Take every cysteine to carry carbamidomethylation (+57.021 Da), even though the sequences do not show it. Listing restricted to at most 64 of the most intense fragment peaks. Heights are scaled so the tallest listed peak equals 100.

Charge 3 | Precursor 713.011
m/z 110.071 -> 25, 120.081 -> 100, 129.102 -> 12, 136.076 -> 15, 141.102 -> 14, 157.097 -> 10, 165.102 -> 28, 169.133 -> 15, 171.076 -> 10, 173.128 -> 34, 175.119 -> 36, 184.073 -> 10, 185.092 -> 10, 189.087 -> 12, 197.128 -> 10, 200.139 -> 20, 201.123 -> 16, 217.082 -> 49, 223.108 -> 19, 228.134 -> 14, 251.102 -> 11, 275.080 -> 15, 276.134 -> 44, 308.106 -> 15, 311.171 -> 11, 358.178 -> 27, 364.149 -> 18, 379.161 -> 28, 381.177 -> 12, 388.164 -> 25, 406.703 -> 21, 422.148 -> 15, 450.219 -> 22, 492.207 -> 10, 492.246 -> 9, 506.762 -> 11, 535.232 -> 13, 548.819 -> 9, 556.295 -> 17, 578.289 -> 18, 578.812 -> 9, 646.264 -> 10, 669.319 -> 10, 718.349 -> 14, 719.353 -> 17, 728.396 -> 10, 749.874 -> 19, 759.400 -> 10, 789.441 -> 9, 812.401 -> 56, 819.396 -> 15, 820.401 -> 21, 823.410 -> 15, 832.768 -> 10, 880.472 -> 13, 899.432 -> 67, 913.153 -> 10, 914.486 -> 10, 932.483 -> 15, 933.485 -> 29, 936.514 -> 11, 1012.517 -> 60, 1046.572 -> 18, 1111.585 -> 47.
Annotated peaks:
110.07 imm. H
120.08 imm. F
157.10 int SP-CO
173.13 int IS-CO
175.12 y1
185.09 int SP
189.09 a2
200.14 int NI-CO
201.12 int IS
217.08 b2
228.13 int NI
275.08 int CN
276.13 int FQ
308.11 int FC
358.18 y7++
364.15 b3
388.16 int CNI
406.70 y8++
422.15 int FCN
450.22 y9++
492.21 b4
506.76 y10++
535.23 int FCNI
556.30 y11++
578.29 y6
749.87 y14++
812.40 y8
823.41 y15++
899.43 y9
1012.52 y10
1111.59 y11
Proposed sequence: TDFQFCNIVISPHSAGTSR
ID confidence: very strong, 99%
Bonds covered: 11 of 18 | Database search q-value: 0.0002 | Observed mass: 2136.011 Da | Order taken from the database: T1-D2, C6-I8, S14-S18

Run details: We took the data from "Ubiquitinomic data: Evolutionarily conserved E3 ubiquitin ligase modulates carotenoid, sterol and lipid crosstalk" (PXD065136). Biological source: Phaffia rhodozyma. Conditions of this sample: strain: CBS 6938; material: cells; time: 12 h culture; extract: K-ε-GG ubiquitin remnant peptide enrichment. Enzymatic digestion was performed using trypsin. Instrument: Q Exactive HF-X; fragmentation: HCD.